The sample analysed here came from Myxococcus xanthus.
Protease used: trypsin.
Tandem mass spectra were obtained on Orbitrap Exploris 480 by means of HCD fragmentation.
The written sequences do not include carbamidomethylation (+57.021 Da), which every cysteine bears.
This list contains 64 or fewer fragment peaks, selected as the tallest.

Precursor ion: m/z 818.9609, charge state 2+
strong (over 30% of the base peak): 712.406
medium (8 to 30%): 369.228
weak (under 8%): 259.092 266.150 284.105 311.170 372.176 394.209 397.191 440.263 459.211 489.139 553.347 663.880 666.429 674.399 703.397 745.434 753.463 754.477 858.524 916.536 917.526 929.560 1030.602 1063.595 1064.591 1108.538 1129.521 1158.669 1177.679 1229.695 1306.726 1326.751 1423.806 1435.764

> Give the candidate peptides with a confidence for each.
NVPPAQTALAWLLSR (confidence 0.99)

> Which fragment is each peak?
266.15 internal PPA, 311.17 b3, 394.21 internal PPAQ, 663.88 y12++, 674.40 y5, 703.40 y13-H2O++, 712.41 y13++, 745.43 y6, 858.52 y7, 929.56 y8, 1030.60 y9, 1158.67 y10, 1229.70 y11, 1326.75 y12, 1423.81 y13

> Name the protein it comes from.
Aldo/keto reductase (BHS09_19675, A0AAE6G187), residues 265 to 279.

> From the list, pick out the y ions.
y5, y6, y7, y8, y9, y10, y11, y12 and y13.

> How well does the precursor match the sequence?
Error -1.5 ppm vs. calculated m/z 818.9621.